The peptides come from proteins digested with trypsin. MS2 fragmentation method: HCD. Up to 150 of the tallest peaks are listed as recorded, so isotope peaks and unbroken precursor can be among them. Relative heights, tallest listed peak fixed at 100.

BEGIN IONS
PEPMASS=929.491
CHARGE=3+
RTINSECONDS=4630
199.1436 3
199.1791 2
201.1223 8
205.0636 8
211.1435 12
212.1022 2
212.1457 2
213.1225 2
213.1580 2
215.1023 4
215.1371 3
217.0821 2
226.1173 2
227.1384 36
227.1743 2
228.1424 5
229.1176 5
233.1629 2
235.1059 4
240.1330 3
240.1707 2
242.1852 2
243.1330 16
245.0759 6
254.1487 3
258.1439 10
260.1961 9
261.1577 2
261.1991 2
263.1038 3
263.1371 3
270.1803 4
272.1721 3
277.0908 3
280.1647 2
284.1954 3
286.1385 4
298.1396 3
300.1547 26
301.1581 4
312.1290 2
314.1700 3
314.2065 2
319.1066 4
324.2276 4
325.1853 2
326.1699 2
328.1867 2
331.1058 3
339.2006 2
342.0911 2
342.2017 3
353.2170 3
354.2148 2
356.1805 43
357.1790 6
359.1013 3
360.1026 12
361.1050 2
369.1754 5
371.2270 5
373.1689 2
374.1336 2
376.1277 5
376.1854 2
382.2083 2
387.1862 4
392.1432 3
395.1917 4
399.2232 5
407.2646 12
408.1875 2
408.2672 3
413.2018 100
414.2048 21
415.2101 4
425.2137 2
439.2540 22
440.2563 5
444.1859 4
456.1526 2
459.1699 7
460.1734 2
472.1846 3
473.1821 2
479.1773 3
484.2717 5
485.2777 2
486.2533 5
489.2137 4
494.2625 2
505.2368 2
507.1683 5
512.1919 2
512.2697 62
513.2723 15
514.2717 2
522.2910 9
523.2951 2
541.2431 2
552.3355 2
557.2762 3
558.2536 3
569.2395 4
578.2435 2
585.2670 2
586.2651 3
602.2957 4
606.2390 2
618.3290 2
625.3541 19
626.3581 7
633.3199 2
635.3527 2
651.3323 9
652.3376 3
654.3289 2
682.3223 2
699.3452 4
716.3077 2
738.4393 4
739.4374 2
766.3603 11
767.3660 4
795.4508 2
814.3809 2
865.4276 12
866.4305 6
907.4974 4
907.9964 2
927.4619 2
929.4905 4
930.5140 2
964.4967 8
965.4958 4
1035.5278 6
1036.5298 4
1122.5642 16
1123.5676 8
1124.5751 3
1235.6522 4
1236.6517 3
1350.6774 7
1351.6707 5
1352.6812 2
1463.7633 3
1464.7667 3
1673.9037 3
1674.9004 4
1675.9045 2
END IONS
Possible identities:
1. (ac)-ALEGVLLGM(ox)GNPLLDISAVVDEDFLK, high
PTMs: acetylation on the N-terminus and oxidation on M9
Chemical formula: C125H204N28O41S
Cleavages seen: 19 of 25
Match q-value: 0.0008
Neutral mass: 2785.451 Da
Peak identities: 260.1961 = y2 +LK; 407.2646 = y3 +F; 522.2910 = y4 +D; 651.3323 = y5 +E; 326.1699 = y5^2+; 766.3603 = y6 +D; 865.4276 = y7 +V; 964.4967 = y8 +V; 1035.5278 = y9 +A; 1122.5642 = y10 +S; 1235.6522 = y11 +I; 618.3290 = y11^2+; 1350.6774 = y12 +D; 1463.7633 = y13 +L; 1673.9037 = y15 +PL; 227.1384 = b2 +(ac)-AL; 356.1805 = b3 +E; 413.2018 = b4 +G; 512.2697 = b5 +V; 625.3541 = b6 +L; 738.4393 = b7 +L; 242.1852 = y2-H2O; 633.3199 = y5-H2O; 395.1917 = b4-H2O; 494.2625 = b5-H2O; 199.1436 = a2; 328.1867 = a3; 484.2717 = a5; 929.4905 = precursor^3+; 199.1791 = internal LL-CO; 201.1223 = internal IS; 205.0636 = internal GM(ox); 211.1435 = internal PL; 212.1022 = internal NP; 213.1580 = internal VL; 215.1023 = internal VD; 215.1371 = internal LE-CO; 217.0821 = internal DE-CO; 227.1743 = internal LL; 229.1176 = internal LD; 233.1629 = internal FL-CO; 235.1059 = internal DF-CO; 240.1330 = internal SAV-H2O; 243.1330 = internal LE; 245.0759 = internal DE; 258.1439 = internal SAV; 261.1577 = internal FL; 263.1038 = internal DF; 270.1803 = internal GVL; 284.1954 = internal LLG; 286.1385 = internal EGV; 300.1547 = internal LEG; 314.1700 = internal VVD; 319.1066 = internal M(ox)GN; 324.2276 = internal PLL; 325.1853 = internal NPL; 342.0911 = internal DED-H2O; 342.2017 = internal LLD; 360.1026 = internal DED; 371.2270 = internal ISAV; 374.1336 = internal EDF-H2O; 376.1277 = internal GM(ox)GN; 376.1854 = internal DFL; 382.2083 = internal GNPL; 387.1862 = internal DISA; 392.1432 = internal EDF; 399.2232 = internal LEGV; 439.2540 = internal PLLD; 459.1699 = internal VDED; 507.1683 = internal DEDF; 552.3355 = internal PLLDI; 212.1457 = internal PL 13C; 228.1424 = b2 13C; 261.1991 = y2 13C; 301.1581 = internal LEG 13C; 361.1050 = internal DED 13C; 408.2672 = y3 13C; 414.2048 = b4 13C; 415.2101 = b4 13C2; 440.2563 = internal PLLD 13C; 460.1734 = internal VDED 13C; 485.2777 = a5 13C; 513.2723 = b5 13C; 514.2717 = b5 13C2; 523.2951 = y4 13C; 626.3581 = b6 13C; 652.3376 = y5 13C; 739.4374 = b7 13C; 767.3660 = y6 13C; 866.4305 = y7 13C; 965.4958 = y8 13C; 1036.5298 = y9 13C; 1123.5676 = y10 13C; 1124.5751 = y10 13C2; 1236.6517 = y11 13C; 1351.6707 = y12 13C; 1352.6812 = y12 13C2; 1464.7667 = y13 13C; 1674.9004 = y15 13C; 1675.9045 = y15 13C2